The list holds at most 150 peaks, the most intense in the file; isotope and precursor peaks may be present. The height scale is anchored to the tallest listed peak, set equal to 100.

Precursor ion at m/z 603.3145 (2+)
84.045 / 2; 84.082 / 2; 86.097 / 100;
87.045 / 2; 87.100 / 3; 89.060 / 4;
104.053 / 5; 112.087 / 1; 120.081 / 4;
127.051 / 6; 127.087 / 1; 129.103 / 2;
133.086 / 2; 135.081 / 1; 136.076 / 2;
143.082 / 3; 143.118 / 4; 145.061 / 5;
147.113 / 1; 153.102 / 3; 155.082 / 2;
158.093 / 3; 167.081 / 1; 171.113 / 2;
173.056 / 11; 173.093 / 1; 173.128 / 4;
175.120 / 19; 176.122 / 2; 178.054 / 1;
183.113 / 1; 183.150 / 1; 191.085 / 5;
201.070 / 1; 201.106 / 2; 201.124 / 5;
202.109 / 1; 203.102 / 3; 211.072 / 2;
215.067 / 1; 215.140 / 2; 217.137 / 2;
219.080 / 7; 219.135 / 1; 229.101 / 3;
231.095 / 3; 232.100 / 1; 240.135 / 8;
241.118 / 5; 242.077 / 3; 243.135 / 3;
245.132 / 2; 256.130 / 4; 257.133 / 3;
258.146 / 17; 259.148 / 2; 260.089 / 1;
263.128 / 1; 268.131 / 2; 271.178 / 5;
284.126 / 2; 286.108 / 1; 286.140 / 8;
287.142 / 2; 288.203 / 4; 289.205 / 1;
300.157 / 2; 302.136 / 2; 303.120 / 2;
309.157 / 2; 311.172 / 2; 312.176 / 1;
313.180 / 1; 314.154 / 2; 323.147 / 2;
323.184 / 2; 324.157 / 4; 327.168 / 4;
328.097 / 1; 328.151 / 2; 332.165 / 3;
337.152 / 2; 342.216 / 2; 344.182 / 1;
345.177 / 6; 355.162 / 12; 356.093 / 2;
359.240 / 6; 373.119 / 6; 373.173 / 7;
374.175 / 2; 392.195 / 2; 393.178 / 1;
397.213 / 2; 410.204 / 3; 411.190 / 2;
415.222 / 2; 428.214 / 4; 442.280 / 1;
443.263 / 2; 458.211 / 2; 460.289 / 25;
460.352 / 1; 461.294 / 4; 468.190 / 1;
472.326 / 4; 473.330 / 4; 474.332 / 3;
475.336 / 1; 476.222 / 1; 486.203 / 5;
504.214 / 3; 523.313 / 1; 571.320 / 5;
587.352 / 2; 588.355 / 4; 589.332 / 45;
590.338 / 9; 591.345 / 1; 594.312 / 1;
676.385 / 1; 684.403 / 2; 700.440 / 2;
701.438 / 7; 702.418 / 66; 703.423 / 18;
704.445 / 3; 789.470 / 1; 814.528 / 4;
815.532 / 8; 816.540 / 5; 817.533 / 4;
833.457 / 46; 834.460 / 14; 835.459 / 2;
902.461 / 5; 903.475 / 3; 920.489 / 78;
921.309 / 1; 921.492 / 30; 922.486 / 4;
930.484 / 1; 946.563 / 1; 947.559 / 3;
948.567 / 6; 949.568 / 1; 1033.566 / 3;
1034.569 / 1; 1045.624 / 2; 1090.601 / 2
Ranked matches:
1. N[Deamidated]GLSMLETALR 0.99
Modifications: deamidation on N1; Formula: C50H88N14O18S; Error: +1.9 ppm; Explained intensity: 75%; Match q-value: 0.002; Protein: NADP-dependent oxidoreductase domain-containing protein (FUG_LOCUS35082, A0A2H3FKB5); Position in protein: 261-271; Residues whose order the peaks leave open: none
Interpreted peaks:
86.097 → imm. L/I
920.489 → y8
702.418 → y6
833.457 → y7
589.332 → y5
921.492 → y8+i
460.289 → y4
175.120 → y1
703.423 → y6+i
258.146 → a3
834.460 → y7+i
355.162 → b4-H2O
173.056 → b2
590.338 → y5+i
286.140 → b3
373.173 → b4
219.080 → internal SM
359.240 → y3
345.177 → a4
201.124 → internal LS
145.061 → a2
104.053 → imm. M
191.085 → internal SM-CO
571.320 → y5-H2O
271.178 → y2-NH3
486.203 → b5-H2O
461.294 → y4+i
143.118 → internal GL-CO
288.203 → y2
173.128 → internal LS-CO
87.100 → imm. L/I+i
1033.566 → y9
158.093 → y1-NH3
504.214 → b5
243.135 → internal LE
332.165 → internal LSM
217.137 → internal ML-CO
284.126 → internal ETA-H2O
314.154 → internal LSM-H2O
245.132 → internal ML
287.142 → b3+i
155.082 → internal TA-H2O
342.216 → y3-NH3
302.136 → internal ETA
1090.601 → y10
259.148 → a3+i
268.131 → b3-H2O
171.113 → internal GL
684.403 → y6-H2O
443.263 → y4-NH3
84.045 → imm. E-H2O
176.122 → y1+i
835.459 → y7+2i
215.140 → internal LE-CO
374.175 → internal MLE
415.222 → internal LETA
183.113 → internal LS-H2O
442.280 → y4-H2O
1034.569 → y9+i
591.345 → y5+2i
173.093 → internal TA
289.205 → y2+i
344.182 → internal LET
201.070 → internal SM-H2O
476.222 → a5
112.087 → imm. R-NH3
594.312 → p-H2O²⁺

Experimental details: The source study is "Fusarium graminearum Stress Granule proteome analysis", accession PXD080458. Source species: Fusarium graminearum. Recorded for this sample: extract: stress granule-enriched fraction. The proteins had been digested by trypsin. The instrument in this experiment was Q Exactive.